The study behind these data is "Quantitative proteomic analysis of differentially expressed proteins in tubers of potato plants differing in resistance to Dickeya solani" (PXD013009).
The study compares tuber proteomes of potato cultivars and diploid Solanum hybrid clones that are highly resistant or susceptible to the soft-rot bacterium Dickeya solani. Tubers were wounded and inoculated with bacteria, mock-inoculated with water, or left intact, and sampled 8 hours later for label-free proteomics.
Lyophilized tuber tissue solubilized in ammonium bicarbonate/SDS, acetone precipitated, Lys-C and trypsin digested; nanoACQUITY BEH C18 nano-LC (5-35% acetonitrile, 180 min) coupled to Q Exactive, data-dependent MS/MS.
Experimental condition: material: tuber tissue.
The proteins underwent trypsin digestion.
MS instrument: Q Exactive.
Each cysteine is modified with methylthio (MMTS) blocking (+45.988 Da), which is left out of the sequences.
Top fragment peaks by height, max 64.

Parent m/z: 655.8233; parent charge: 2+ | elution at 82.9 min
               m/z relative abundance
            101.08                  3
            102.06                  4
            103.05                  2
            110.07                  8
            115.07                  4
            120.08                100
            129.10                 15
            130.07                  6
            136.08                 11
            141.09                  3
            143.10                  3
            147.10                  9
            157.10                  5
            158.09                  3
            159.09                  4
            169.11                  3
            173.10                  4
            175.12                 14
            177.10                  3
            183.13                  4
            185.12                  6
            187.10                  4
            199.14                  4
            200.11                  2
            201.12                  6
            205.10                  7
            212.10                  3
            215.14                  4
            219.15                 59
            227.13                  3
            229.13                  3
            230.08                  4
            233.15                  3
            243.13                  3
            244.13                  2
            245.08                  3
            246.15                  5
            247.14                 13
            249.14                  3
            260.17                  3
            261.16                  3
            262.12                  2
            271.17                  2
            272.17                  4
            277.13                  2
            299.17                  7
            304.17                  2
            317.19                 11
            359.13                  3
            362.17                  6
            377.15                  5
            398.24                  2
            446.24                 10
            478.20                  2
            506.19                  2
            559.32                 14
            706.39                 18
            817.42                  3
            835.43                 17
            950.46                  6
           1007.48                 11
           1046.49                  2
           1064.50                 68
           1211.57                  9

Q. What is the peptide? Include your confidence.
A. VFGGDEFLEAAR (almost certain, 99%)

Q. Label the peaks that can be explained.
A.
- 175.12: y1
- 317.19: y3
- 446.24: y4
- 559.32: y5
- 706.39: y6
- 835.43: y7
- 950.46: y8
- 1007.48: y9
- 1064.50: y10
- 1211.57: y11
- 247.14: b2
- 304.17: b3
- 158.09: y1-NH3
- 817.42: y7-H2O
- 1046.49: y10-H2O
- 219.15: a2
- 177.10: internal-FG-CO
- 205.10: internal-FG
- 230.08: internal-GGD
- 243.13: internal-LE
- 245.08: internal-DE
- 262.12: internal-FGG
- 377.15: internal-FGGD
- 102.06: E immonium
- 120.08: F immonium

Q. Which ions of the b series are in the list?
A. b2 and b3.